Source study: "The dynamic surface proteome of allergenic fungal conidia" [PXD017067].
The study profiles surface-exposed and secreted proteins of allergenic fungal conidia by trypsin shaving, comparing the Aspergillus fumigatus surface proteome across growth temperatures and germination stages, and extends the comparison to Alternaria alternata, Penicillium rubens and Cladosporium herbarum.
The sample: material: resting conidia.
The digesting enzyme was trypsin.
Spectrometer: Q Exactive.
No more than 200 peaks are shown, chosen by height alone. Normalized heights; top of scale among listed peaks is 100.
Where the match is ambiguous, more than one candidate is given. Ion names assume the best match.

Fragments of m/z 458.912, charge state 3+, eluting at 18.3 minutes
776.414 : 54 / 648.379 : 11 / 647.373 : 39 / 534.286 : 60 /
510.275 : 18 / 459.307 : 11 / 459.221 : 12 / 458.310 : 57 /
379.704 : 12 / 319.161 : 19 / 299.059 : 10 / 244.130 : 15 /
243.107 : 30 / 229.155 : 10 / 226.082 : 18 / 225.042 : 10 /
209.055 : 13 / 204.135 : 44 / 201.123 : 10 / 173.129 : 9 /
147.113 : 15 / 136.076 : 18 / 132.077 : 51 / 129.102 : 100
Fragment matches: y1+ +K (147.113), y2+ +G (204.135), y3+ +D (319.161), y5+ +SK (534.286), y6+ +I (647.373), y7+ +E (776.414), y10++ +SGV (510.275), b2+ +NQ (243.107), y1-H2O+ (129.102), y7-H2O++ (379.704), b2-NH3+ (226.082), int LS-CO (173.129), int LS (201.123), int KD (244.130), y6+ isotope (648.379)
Sequences that fit:
#1 NQLSGVEISKDGK, probability 99%
Mods: none
Formula: C57H99N17O22
Calculated monoisotopic mass: 1373.7151 Da
Share of listed intensity explained: 70%
Bond coverage: 8 of 12
Observed mass: 1373.714 Da
Termini: one end was not made by the enzyme
Residues the ladder does not order: N1-Q2, S4-V6, S9-K10